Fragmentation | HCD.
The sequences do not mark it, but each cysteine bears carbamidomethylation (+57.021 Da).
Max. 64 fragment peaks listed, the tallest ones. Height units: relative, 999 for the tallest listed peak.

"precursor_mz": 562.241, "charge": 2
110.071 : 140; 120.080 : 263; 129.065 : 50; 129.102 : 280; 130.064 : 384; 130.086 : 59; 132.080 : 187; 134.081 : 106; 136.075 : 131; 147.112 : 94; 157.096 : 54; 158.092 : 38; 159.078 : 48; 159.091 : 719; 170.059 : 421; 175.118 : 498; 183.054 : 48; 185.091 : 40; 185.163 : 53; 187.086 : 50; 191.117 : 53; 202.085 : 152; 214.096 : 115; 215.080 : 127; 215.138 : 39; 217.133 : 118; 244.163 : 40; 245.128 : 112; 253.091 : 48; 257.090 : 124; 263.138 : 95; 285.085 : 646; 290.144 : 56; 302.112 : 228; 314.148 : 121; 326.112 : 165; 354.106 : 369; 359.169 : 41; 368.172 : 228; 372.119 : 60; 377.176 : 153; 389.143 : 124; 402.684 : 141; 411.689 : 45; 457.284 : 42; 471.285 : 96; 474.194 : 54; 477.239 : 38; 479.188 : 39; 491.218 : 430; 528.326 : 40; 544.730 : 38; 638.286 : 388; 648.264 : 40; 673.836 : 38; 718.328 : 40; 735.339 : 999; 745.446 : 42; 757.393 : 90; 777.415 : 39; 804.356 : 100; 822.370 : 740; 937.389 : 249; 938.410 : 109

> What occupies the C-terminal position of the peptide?
Arginine, R.

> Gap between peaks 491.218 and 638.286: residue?
The spacing comes out at 147.068. That corresponds to phenylalanine (F), residue mass 147.068.

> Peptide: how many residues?
It has 9 residues.

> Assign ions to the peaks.
175.118 y1
290.144 y2
377.176 y3
491.218 y4
638.286 y5
735.339 y6
368.172 y6++
822.370 y7
411.689 y7++
937.389 y8
302.112 b2
389.143 b3
158.092 y1-NH3
359.169 y3-H2O
474.194 y4-NH3
804.356 y7-H2O
402.684 y7-H2O++
157.096 SP-CO internal
185.091 SP internal
217.133 PF-CO internal
245.128 PF internal
120.080 immonium F
159.091 immonium W

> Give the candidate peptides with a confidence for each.
  WDSPFNSDR | 0.99

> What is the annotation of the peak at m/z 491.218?
m/z 491.218, ion y4, the last 4 residues (NSDR), charge 1+.

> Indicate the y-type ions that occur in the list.
y1, y2, y3, y4, y5, y6, y7 and y8.

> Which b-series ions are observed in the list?
b2 and b3.